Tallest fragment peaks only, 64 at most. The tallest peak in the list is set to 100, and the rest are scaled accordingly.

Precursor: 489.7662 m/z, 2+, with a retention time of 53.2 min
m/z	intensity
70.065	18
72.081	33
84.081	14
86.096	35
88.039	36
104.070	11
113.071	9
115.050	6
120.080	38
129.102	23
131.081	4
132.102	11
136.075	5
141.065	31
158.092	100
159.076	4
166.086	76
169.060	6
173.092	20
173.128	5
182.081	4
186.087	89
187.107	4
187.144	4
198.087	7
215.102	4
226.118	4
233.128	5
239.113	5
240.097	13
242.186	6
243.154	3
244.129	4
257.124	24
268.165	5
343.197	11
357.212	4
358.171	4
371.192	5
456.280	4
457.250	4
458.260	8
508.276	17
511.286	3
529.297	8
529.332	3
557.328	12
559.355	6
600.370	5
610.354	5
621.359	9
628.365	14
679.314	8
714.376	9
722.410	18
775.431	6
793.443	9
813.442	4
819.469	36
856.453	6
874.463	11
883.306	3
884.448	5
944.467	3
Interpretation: NAATIKDVF
Certainty: near certain
Close rivals: none
Bond coverage: 6 of 8
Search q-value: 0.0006
From protein: Inhibitor of Bruton tyrosine kinase (IBTK, Q9P2D0)
Location: 43-51
Taxon: Homo sapiens
Order not fixed by the main ion series: N1-A2, K6-D7
Explained peaks: 158.092: a2; 186.087: b2; 166.086: y1; 120.080: imm. F; 88.039: imm. D; 86.096: imm. L/I; 72.081: imm. V; 257.124: b3; 173.092: internal AT; 722.410: y6; 508.276: y4; 84.081: imm. K-NH3; 240.097: b3-NH3; 343.197: internal KDV; 714.376: b7; 621.359: y5; 793.443: y7; 458.260: internal TIKD; 775.431: y7-H2O; 169.060: b2-NH3; 242.186: internal IK; 239.113: b3-H2O; 244.129: internal KD; 187.107: internal DV-CO; 456.280: internal IKDV; 358.171: b4; 357.212: internal IKD; 813.442: b8; 215.102: internal DV

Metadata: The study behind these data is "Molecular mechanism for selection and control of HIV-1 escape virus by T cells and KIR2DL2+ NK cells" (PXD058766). Species listed for the study: Homo sapiens and Human immunodeficiency virus 1. The experiment did not involve protease digestion of the sample. Measurements were performed with Q Exactive HF as the instrument.